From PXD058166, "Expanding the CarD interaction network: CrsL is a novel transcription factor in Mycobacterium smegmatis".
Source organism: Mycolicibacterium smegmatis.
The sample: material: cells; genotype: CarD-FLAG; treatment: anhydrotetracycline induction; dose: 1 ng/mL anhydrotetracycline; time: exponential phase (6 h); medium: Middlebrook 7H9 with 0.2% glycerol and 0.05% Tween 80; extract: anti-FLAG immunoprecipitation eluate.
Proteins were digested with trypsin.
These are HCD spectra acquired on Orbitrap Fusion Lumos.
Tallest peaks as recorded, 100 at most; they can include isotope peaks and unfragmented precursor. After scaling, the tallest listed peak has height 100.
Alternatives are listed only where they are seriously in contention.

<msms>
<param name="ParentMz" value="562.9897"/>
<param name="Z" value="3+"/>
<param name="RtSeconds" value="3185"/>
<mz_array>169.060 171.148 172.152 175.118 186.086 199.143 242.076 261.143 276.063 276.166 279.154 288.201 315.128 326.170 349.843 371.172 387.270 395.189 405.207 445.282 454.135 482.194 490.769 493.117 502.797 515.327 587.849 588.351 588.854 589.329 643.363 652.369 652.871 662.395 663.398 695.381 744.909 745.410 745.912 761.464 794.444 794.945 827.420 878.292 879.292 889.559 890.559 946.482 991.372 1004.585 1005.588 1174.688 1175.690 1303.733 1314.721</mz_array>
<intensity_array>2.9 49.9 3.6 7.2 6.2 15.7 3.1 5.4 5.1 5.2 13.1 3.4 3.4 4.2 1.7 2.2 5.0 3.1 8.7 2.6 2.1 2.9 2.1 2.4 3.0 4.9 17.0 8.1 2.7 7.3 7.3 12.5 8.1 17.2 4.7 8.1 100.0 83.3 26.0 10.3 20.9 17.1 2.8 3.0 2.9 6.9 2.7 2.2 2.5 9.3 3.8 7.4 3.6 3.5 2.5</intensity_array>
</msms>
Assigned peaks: [(175.118, "y1 +R"), (288.201, "y2 +L"), (387.270, "y3 +V"), (515.327, "y4 +Q"), (662.395, "y5 +F"), (761.464, "y6 +V"), (889.559, "y7 +K"), (445.282, "y7²⁺"), (1004.585, "y8 +D"), (502.797, "y8²⁺"), (1174.688, "y10 +GL"), (587.849, "y10²⁺"), (1303.733, "y11 +E"), (652.369, "y11²⁺"), (744.909, "y13²⁺ +GQ"), (794.444, "y14²⁺ +V"), (199.143, "b2 +VV"), (643.363, "y11-H2O²⁺"), (171.148, "a2"), (186.086, "internal GQ"), (315.128, "internal GQE"), (172.152, "a2 M+1"), (588.351, "y10²⁺ M+1"), (588.854, "y10²⁺ M+2"), (652.871, "y11²⁺ M+1"), (663.398, "y5 M+1"), (745.410, "y13²⁺ M+1"), (745.912, "y13²⁺ M+2"), (794.945, "y14²⁺ M+1"), (890.559, "y7 M+1"), (1005.588, "y8 M+1"), (1175.690, "y10 M+1")]
First choice: VVGQEGLDKVFQVLR
Posterior probability: 99%
Could also be: none close
Modifications: none | Theoretical neutral mass: 1685.9465 Da | Error: +0.5 ppm | Intensity explained: 83% | Backbone bonds with an ion: 12 of 14 | From protein: RNA polymerase-binding transcription factor CarD (carD, A0R561) | Neutral mass: 1685.947 Da | Order taken from the database: G3-Q4, G6-L7